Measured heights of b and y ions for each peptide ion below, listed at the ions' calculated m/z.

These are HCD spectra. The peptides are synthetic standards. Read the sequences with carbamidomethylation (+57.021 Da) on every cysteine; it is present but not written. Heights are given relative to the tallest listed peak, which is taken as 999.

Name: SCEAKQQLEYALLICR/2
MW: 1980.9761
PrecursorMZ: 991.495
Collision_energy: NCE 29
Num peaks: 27
175.119 154 y1
248.070 307 b2
335.150 230 y2
377.113 384 b3
448.150 384 b4
448.234 230 y3
561.318 230 y4
576.245 77 b5
674.402 230 y5
704.303 307 b6
745.439 230 y6
767.924 384 y12^2+
803.443 307 y13^2+
832.362 154 b7
867.964 230 y14^2+
908.502 461 y7
945.446 154 b8
947.979 77 y15^2+
1037.545 615 y8
1074.488 77 b9
1150.629 615 y9
1237.552 77 b10
1278.688 768 y10
1406.746 999 y11
1421.673 77 b12
1534.841 307 y12
1605.878 77 y13

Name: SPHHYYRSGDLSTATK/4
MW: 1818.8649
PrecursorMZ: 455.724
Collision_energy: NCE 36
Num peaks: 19
147.113 769 y1
185.092 240 b2
210.626 40 y4^2+
248.160 999 y2
319.198 500 y3
322.151 310 b3
400.844 220 b10^3+
420.245 589 y4
459.210 90 b4
500.248 110 y13^3+
507.277 440 y5
543.249 30 b9^2+
545.934 40 y14^3+
600.763 819 b10^2+
622.273 40 b5
657.305 120 b11^2+
681.338 140 y12^2+
749.868 180 y13^2+
818.397 30 y14^2+

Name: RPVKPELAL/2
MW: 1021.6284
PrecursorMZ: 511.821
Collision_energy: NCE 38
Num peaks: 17
132.102 360 y1
203.139 400 y2
254.161 150 b2
289.692 150 b5^2+
316.223 20 y3
353.230 779 b3
354.214 370 b6^2+
410.756 490 b7^2+
446.274 200 b8^2+
481.325 879 b4
542.318 70 y5
578.377 60 b5
670.413 20 y6
707.420 999 b6
820.504 170 b7
866.535 20 y8
891.541 100 b8